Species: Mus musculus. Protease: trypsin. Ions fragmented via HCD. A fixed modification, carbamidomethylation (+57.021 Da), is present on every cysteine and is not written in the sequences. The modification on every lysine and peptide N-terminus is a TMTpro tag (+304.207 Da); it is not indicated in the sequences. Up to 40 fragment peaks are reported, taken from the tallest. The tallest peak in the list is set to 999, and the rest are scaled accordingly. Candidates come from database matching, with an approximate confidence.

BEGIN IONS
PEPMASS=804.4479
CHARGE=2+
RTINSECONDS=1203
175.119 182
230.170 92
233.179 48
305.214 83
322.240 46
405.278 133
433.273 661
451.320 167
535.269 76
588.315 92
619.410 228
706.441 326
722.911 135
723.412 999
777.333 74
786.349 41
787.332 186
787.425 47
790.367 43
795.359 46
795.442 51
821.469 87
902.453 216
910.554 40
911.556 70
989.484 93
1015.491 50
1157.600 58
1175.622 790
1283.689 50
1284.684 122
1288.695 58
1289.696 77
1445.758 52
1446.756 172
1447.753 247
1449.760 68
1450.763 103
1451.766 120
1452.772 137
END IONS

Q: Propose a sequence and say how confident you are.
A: {"QPGAEDSPAK": 0.99}

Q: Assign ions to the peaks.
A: 451.32 is y1, 619.41 is y3, 706.44 is y4, 821.47 is y5, 1175.62 is y9, 588.32 is y9²⁺, 433.27 is b1, 787.43 is b5, 902.45 is b6, 989.48 is b7, 405.28 is a1, 795.44 is precursor-H2O²⁺, 305.21 is whole tag

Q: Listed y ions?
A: y1, y3, y4, y5 and y9.

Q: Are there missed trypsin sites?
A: Missed cleavages: none.

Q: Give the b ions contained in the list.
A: b1, b5, b6 and b7.

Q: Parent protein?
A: Sphingosine-1-phosphate phosphatase 1 (Sgpp1, Q9JI99), residues 59 to 68.